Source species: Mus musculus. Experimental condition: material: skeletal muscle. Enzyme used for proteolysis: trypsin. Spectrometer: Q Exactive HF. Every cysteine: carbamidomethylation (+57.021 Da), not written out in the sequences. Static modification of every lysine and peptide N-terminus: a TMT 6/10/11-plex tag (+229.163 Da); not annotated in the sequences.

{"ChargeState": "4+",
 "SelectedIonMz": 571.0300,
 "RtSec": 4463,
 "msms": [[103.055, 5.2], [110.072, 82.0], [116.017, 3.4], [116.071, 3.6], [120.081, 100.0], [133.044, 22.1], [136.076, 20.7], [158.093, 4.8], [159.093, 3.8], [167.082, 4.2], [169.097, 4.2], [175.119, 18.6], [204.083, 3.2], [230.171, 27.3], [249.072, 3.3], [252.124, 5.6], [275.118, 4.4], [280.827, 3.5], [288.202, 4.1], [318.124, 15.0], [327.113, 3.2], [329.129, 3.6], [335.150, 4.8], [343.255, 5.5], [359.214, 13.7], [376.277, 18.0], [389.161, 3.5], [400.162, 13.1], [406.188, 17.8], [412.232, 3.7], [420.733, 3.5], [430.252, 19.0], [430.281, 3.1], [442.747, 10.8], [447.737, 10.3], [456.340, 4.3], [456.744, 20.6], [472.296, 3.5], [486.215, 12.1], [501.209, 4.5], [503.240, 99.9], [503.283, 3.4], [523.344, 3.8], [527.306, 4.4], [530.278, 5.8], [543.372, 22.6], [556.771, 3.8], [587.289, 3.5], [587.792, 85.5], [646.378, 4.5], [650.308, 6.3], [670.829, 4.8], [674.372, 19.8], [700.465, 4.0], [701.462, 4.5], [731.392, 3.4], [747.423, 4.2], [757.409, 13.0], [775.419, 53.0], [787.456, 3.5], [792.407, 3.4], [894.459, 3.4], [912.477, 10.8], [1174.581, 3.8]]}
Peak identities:
m/z 120.081: imm. F
m/z 503.240: y4
m/z 587.792: b8++
m/z 110.072: imm. H
m/z 775.419: b5
m/z 230.171: whole tag
m/z 133.044: imm. C(cam)
m/z 456.744: b6++
m/z 674.372: b4
m/z 430.252: b2
m/z 175.119: y1
m/z 406.188: y3
m/z 318.124: y2-NH3
m/z 359.214: b1
m/z 400.162: internal HFD
m/z 757.409: b5-H2O
m/z 486.215: y4-NH3
m/z 912.477: b6
m/z 447.737: b6-H2O++
m/z 650.308: y5
m/z 530.278: b7++
m/z 252.124: y4++
m/z 158.093: y1-NH3
m/z 670.829: b10-H2O++
m/z 335.150: y2
m/z 501.209: internal THFD
m/z 646.378: a4
m/z 527.306: b3
m/z 169.097: internal AP
m/z 747.423: a5
m/z 1174.581: b8
m/z 329.129: internal PAC
m/z 389.161: y3-NH3
Sequence: EAPFTHFDPSCLFPACR
Confidence: highly likely, 90%
Modifications: only the fixed ones | Elemental formula: C100[13C]4H150N25[15N]O28S2 | Theoretical neutral mass: 2280.0659 Da | Share of listed intensity explained: 80% | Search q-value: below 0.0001 | Species: Mus musculus | Precursor neutral mass: 2280.091 Da